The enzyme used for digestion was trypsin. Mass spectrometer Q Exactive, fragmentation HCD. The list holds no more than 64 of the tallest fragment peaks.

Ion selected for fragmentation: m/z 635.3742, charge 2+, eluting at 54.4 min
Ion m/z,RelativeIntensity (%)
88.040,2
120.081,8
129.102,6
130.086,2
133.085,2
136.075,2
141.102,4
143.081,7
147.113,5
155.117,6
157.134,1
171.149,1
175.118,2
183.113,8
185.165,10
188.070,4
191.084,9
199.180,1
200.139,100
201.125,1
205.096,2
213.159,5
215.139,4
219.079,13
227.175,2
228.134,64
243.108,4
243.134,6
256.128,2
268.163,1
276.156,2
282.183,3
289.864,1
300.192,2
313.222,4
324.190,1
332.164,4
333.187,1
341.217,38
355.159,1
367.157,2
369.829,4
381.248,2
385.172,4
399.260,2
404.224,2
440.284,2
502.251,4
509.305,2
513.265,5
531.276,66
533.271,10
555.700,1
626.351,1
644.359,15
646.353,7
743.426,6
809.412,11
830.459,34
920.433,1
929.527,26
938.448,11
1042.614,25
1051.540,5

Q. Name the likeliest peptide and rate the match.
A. NILVSVLPGTEK
ID confidence: confident, 99%

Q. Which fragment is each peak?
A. y1-H2O 129.102; y1-NH3 130.086; y1 147.113; internal-LV-CO 185.165; internal-IL-CO 199.180; a2 200.139; internal-LV 213.159; internal-IL 227.175; b2 228.134; internal-PGT 256.128; internal-LPG 268.163; y2 276.156; internal-LVS 300.192; a3 313.222; b3-NH3 324.190; b3 341.217; internal-PGTE 385.172; internal-LVSV 399.260; b4 440.284; b5-H2O 509.305; y5-H2O 513.265; y5 531.276; y6-H2O 626.351; y6 644.359; y7 743.426; y8 830.459; y9 929.527; y10 1042.614

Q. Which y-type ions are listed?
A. y1, y2, y5, y6, y7, y8, y9 and y10.

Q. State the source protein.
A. Exosome complex component CSL4 (CSL4, P53859), residues 105 to 116.